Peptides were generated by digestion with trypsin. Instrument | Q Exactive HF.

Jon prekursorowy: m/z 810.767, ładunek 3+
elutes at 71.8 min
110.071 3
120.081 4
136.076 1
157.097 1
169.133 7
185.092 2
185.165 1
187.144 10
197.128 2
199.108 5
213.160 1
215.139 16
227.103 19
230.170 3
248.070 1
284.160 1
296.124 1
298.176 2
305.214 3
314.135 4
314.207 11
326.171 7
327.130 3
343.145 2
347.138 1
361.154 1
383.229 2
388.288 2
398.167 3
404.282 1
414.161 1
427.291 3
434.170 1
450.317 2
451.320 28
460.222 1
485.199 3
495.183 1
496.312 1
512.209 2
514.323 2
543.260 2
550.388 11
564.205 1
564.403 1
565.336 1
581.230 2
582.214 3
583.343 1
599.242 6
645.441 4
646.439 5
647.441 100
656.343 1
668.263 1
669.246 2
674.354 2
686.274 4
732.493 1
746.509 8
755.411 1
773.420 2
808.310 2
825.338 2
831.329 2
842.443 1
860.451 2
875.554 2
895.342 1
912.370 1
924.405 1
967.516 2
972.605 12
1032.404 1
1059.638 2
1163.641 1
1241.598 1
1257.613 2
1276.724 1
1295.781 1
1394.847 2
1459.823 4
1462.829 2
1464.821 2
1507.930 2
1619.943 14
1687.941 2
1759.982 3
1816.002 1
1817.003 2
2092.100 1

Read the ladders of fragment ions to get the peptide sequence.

For the precursor at m/z 810.767 in charge state 3+, the neutral mass is 2429.279 Da.

y series, reading in from the C-terminus, initial value water plus a proton (19.018):
y1 451.320: +432.302 = K(+304.21)
y2 550.388: +99.068 = V
y3 647.441: +97.053 = P
y4 746.509: +99.068 = V
y5 875.554: +129.045 = E
y6 972.605: +97.051 = P
y7 1059.638: +87.033 = S
The last y ion falls 1370.65 short of MH+, which corresponds to a gap, left open

From the N-terminus, the b series, with one proton (1.007) as its origin:
b2 215.139: +214.132 = possibly L/I + T
b3 314.207: +99.068 = V
b4 427.291: +113.084 = L/I
b5 514.323: +87.032 = S
b6 674.354: +160.031 = C(+57.02)
b7 773.420: +99.066 = V
b8 860.451: +87.031 = S
b ion 1257.613: +397.162 = a gap, left open

Joining the ladders at b 1257.613 and y 1059.638: 114.04 = N

That gives [214.132 Da]VLSC(+57.02)VS[397.162 Da]NSPEVPVK(+304.21); these steps do not settle the rest. L is written for L/I.

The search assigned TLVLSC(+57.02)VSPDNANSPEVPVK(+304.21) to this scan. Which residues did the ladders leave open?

TL weighs 214.132, for the gap of 214.132.
PDNA weighs 397.160, for the gap of 397.162.
The whole peptide comes to 2429.280 Da, against 2429.279 measured.

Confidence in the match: 99%
What each peak is:
m/z 451.320: y1
m/z 550.388: y2
m/z 647.441: y3
m/z 746.509: y4
m/z 875.554: y5
m/z 972.605: y6
m/z 1059.638: y7
m/z 215.139: b2
m/z 314.207: b3
m/z 427.291: b4
m/z 514.323: b5
m/z 674.354: b6
m/z 773.420: b7
m/z 860.451: b8
m/z 1257.613: b12
m/z 197.128: b2-H2O
m/z 496.312: b5-H2O
m/z 656.343: b6-H2O
m/z 755.411: b7-H2O
m/z 842.443: b8-H2O
m/z 187.144: a2
m/z 157.097: SP-CO internal
m/z 185.092: SP internal
m/z 185.165: LV-CO internal
m/z 199.108: PE-CO internal
m/z 213.160: LV internal
m/z 227.103: PE internal
m/z 248.070: SC(+57.02) internal
m/z 284.160: VSP internal
m/z 296.124: SPE-H2O internal
m/z 314.135: SPE internal
m/z 326.171: PEV internal
m/z 327.130: PDN internal
m/z 343.145: LSC(+57.02)-H2O internal
m/z 347.138: SC(+57.02)V internal
m/z 361.154: LSC(+57.02) internal
m/z 398.167: PDNA internal
m/z 414.161: SPDN internal
m/z 434.170: SC(+57.02)VS internal
m/z 460.222: VLSC(+57.02) internal
m/z 512.209: PDNAN internal
m/z 599.242: PDNANS internal
m/z 305.214: cleaved tag